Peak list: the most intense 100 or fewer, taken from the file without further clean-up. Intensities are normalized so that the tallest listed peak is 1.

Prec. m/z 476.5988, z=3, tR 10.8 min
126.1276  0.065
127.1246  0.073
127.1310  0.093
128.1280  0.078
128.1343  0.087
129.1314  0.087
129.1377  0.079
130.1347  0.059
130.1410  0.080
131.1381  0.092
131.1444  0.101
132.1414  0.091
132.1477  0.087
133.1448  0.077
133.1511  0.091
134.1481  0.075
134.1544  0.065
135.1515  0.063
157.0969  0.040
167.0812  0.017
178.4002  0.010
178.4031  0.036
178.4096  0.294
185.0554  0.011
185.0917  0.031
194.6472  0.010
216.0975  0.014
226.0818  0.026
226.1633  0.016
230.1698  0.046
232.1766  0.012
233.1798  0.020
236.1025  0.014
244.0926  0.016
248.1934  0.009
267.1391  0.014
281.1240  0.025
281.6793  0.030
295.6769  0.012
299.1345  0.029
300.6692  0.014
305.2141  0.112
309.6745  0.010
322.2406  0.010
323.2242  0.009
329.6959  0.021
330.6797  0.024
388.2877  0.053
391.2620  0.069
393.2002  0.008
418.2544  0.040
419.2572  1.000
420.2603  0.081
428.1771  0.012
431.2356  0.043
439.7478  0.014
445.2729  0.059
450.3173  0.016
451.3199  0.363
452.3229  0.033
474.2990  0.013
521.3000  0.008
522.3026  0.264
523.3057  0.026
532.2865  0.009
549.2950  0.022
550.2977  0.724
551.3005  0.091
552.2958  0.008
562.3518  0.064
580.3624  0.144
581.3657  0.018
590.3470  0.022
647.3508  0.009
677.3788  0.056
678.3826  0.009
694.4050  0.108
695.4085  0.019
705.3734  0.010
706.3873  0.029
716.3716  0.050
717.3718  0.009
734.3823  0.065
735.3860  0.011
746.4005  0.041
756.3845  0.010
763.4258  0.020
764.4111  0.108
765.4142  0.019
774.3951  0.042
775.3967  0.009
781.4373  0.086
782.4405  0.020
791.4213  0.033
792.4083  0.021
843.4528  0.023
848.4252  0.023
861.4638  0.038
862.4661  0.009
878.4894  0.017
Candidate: [TMTpro]-NMPSNEK[TMTpro] (prob. 99%)
Modifications: a TMTpro tag on the N-terminus and a TMTpro tag on K7
Chemical formula: C48[13C]14H104N12[15N]4O19S
Theoretical neutral mass: 1426.7735 Da
Bonds covered: 6 of 6
Taxon: Homo sapiens
Measured neutral mass: 1426.775 Da
Interpreted peaks: 451.3199 = y1 +K[TMTpro] | 226.1633 = y1^2 | 580.3624 = y2 +E | 694.4050 = y3 +N | 781.4373 = y4 +S | 878.4894 = y5 +P | 439.7478 = y5^2 | 419.2572 = b1 +[TMTpro]-N | 550.2977 = b2 +M | 647.3508 = b3 +P | 734.3823 = b4 +S | 848.4252 = b5 +N | 562.3518 = y2-H2O | 281.6793 = y2-H2O^2 | 677.3788 = y3-NH3 | 763.4258 = y4-H2O | 764.4111 = y4-NH3 | 861.4638 = y5-NH3 | 431.2356 = y5-NH3^2 | 532.2865 = b2-H2O | 716.3716 = b4-H2O | 391.2620 = a1 | 522.3026 = a2 | 706.3873 = a4 | 157.0969 = internal PS-CO | 167.0812 = internal PS-H2O | 185.0917 = internal PS | 216.0975 = internal NE-CO | 226.0818 = internal NE-H2O | 244.0926 = internal NE | 281.1240 = internal PSN-H2O | 299.1345 = internal PSN | 428.1771 = internal PSNE | 305.2141 = cleaved tag | 126.1276 = reporter | 127.1246 = reporter | 127.1310 = reporter | 128.1280 = reporter | 128.1343 = reporter | 129.1314 = reporter | 129.1377 = reporter | 130.1347 = reporter | 130.1410 = reporter | 131.1381 = reporter | 131.1444 = reporter | 132.1414 = reporter | 132.1477 = reporter | 133.1448 = reporter | 133.1511 = reporter | 134.1481 = reporter | 134.1544 = reporter | 135.1515 = reporter | 420.2603 = b1 iso1 | 452.3229 = y1 iso1 | 523.3057 = a2 iso1 | 551.3005 = b2 iso1 | 581.3657 = y2 iso1 | 678.3826 = y3-NH3 iso1 | 695.4085 = y3 iso1 | 717.3718 = b4-H2O iso1 | 735.3860 = b4 iso1 | 765.4142 = y4-NH3 iso1 | 782.4405 = y4 iso1 | 862.4661 = y5-NH3 iso1

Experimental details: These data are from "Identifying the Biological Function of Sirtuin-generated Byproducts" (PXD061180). Organism of origin: Homo sapiens. Digestion of the proteins employed trypsin. The mass spectrometer used was Orbitrap Fusion Lumos, with HCD as the fragmentation method.